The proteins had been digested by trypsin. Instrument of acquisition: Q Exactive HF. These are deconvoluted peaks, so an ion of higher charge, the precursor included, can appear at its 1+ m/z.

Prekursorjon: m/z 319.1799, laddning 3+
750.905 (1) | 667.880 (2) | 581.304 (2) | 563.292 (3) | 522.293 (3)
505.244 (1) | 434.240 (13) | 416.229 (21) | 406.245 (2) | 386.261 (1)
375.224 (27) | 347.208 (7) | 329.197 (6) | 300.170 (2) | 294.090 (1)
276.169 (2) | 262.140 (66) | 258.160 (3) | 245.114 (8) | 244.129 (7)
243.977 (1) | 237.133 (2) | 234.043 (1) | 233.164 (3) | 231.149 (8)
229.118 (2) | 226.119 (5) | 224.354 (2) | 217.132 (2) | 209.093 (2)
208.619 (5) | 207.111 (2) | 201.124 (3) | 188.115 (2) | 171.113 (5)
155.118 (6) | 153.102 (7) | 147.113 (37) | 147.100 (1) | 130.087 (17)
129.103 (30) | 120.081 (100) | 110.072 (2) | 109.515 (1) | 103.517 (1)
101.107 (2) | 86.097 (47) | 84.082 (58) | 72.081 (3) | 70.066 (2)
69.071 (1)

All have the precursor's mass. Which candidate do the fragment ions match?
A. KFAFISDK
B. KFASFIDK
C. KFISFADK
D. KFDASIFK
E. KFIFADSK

Final answer: B, KFASFIDK. The number of matched b and y ions is 4 for A, 9 for B, 3 for C, 2 for D and 2 for E.

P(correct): 99%
Assigned peaks: 84.08 imm. K-NH3, 86.10 imm. L/I, 101.11 a1, 120.08 imm. F, 129.10 y1-H2O, 130.09 y1-NH3, 147.11 y1, 188.12 y3 2+, 201.12 ID-CO internal, 208.62 b4-H2O 2+, 229.12 ID internal, 244.13 y2-H2O, 245.11 y2-NH3, 258.16 b2-H2O, 262.14 y2, 276.17 b2, 329.20 b3-H2O, 347.21 b3, 375.22 y3, 406.25 a4, 416.23 b4-H2O, 434.24 b4, 522.29 y4, 563.29 b5-H2O, 581.30 b5